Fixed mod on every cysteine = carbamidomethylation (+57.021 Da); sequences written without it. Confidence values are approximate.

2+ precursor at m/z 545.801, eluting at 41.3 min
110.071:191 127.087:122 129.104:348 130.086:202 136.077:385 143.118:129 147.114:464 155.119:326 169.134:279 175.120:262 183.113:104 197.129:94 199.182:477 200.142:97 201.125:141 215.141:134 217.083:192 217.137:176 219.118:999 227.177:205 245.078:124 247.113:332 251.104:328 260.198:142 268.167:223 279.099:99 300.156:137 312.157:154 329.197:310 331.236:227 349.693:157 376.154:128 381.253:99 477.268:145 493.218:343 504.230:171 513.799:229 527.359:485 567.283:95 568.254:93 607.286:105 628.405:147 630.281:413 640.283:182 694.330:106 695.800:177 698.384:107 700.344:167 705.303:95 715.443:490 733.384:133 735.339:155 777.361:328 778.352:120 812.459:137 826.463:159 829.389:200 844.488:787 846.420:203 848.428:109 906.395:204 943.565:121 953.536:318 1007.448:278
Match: M(+15.99)VESTPVAIK
Estimated probability: 0.99
Elemental formula: C47H83N11O16S | Share of listed intensity explained: 40% | Precursor neutral mass: 1089.587 Da | Order not fixed by the main ion series: P6-V7
Matched peaks:
147.114 y1
260.198 y2
331.236 y3
527.359 y5
628.405 y6
715.443 y7
844.488 y8
943.565 y9
247.113 b2
376.154 b3
129.104 y1-H2O
130.086 y1-NH3
826.463 y8-H2O
183.113 b2-CH4SO
312.157 b3-CH4SO
219.118 a2
513.799 parent-CH4SO++
268.167 PVA internal
381.253 PVAI internal

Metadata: The digestion used trypsin. Peptides were fragmented with HCD and the spectra were recorded on Orbitrap Fusion Lumos.